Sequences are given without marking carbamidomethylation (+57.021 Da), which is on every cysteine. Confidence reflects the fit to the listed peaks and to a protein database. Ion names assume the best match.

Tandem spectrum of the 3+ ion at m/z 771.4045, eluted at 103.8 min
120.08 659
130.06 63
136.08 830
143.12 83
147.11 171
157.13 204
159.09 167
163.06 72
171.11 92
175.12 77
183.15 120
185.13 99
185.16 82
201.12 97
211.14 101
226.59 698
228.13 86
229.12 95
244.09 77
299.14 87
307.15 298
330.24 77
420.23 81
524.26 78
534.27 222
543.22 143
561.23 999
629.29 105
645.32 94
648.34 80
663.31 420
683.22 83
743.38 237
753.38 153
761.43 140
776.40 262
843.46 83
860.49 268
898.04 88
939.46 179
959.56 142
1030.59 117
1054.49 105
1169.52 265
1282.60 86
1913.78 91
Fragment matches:
y1 +K 147.11
y2 +C 307.15
y3 +L 420.23
y4 +N 534.27
y5 +E 663.31
y6 +I 776.40
y7 +Y 939.46
y8 +D 1054.49
y9 +D 1169.52
y10 +L 1282.60
b6 648.34
b7 +L 761.43
b8 +V 860.49
b9 +V 959.56
b10 +A 1030.59
b8-NH3 843.46
int. GI-CO 143.12
int. AL-CO 157.13
int. GI 171.11
int. AL 185.13
int. LD-CO 201.12
int. NL 228.13
int. LD 229.12
int. EN 244.09
imm(Y) 136.08
Candidate: VGITNYLVVALDDYIENLCK
Assignment confidence: near certain
Could also be: nothing close
Intensity explained: 52% | Bonds covered: 14 of 19 | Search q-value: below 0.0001 | From protein: Arabinosyltransferase RRA3 (RRA3, Q9LN62) | Location: 181-200 | Precursor neutral mass: 2311.192 Da

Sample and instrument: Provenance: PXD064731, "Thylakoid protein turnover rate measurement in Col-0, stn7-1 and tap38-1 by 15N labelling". organism=Arabidopsis thaliana. Protease: trypsin. Spectra from Orbitrap Exploris 240, fragmentation method HCD.